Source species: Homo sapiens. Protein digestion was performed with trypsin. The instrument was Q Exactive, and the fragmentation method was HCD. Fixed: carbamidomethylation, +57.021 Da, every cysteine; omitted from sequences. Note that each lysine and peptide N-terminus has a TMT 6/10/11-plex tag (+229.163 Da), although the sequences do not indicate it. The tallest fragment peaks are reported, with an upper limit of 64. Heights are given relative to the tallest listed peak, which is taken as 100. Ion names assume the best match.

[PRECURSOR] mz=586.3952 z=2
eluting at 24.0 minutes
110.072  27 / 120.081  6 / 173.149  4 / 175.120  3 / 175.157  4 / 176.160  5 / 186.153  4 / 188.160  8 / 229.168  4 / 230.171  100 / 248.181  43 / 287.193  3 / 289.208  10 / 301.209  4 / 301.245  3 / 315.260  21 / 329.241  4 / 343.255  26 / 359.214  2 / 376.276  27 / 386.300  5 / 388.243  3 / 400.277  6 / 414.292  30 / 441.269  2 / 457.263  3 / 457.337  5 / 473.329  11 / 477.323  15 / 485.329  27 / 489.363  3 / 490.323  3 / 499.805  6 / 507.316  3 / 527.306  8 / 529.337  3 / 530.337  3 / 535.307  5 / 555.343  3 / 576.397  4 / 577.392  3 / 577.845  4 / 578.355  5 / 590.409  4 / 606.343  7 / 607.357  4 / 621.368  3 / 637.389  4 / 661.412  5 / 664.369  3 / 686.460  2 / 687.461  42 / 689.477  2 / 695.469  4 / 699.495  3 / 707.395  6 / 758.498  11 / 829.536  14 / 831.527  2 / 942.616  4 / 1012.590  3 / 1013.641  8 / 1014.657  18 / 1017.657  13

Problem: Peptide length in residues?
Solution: It has 7 residues.

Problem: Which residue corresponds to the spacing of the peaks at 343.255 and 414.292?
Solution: The separation is 71.037, consistent with alanine (A) at residue mass 71.037.

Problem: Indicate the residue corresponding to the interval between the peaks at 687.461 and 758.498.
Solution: Between the peaks lies a gap of 71.037, matching alanine (A), for which the residue mass is 71.037.

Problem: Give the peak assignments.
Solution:
- intact tag, 230.171
- y4, 687.461
- b2, 414.292
- y1, 376.276
- b3, 485.329
- b1, 343.255
- a1, 315.260
- y2, 477.323
- y6, 829.536
- y5, 758.498
- a3, 457.337
- a2, 386.300
- b5, 695.469
- y3, 590.409
- p-H2O++, 577.392

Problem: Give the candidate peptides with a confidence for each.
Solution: IAAPLTK
Estimated confidence: 90%
Other contenders: LAAPLTK 10%
These differ only by I and L, which have the same mass.

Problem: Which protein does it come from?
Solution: Flotillin-2 (FLOT2, Q14254), residues 371 to 377 (shared; other genes: 1).